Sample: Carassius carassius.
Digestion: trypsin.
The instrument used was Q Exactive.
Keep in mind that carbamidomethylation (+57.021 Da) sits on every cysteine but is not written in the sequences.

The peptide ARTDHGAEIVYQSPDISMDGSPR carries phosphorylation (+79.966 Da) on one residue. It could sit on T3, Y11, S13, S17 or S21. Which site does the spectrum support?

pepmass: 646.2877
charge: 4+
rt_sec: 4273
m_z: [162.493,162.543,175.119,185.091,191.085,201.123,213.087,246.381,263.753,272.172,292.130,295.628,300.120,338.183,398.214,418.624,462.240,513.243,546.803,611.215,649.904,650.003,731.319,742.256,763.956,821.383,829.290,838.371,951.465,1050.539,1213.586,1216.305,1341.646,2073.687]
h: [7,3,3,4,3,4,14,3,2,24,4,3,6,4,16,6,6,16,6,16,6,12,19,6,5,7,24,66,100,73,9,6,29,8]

ARTDHGAEIVYQSPDISMDGS(ph)PR, modified at S21. Fits S21, not S17: y5+ at 611.215 and y6+ at 742.256. y5+ at 611.215, y6+ at 742.256 and y7+ at 829.290 can be explained by S21 but not by S13. Supporting ion data: y5+ at 611.215, y7+ at 829.290 and b12+ at 1341.646. Fit: S21, not Y11.

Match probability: 0.99
Peak annotations:
- 175.119: y1+ +R
- 272.172: y2+ +P
- 611.215: y5+ +DGS(ph)
- 742.256: y6+ +M
- 829.290: y7+ +S
- 838.371: b8+
- 951.465: b9+ +I
- 1050.539: b10+ +V
- 1213.586: b11+ +Y
- 1341.646: b12+ +Q
- 398.214: y4-H3PO4+
- 513.243: y5-H3PO4+
- 731.319: y7-H3PO4+
- 185.091: internal-SP
- 201.123: internal-IS
- 213.087: internal-PD
- 292.130: internal-YQ
- 300.120: internal-SPD